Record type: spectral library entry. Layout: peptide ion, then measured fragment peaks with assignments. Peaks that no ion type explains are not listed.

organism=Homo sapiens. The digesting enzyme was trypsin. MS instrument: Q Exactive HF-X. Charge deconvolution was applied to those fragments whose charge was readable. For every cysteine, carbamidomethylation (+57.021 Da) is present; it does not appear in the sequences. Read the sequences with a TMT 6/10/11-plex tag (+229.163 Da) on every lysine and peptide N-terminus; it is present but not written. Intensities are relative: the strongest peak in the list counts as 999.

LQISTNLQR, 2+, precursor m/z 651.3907
101.07 36 imm. Q
112.09 50 imm. R-NH3
158.09 68 y1-NH3
175.12 314 y1
230.17 931 whole tag
286.15 42 y2-NH3
315.26 114 a1
343.25 155 b1
471.31 151 b2
584.40 80 b3
671.43 64 b4
718.38 66 y6
772.48 36 b5
831.47 38 y7
886.52 180 b6
959.53 127 y8
999.60 27 b7
1301.77 999 precursor
Probability correct: 99%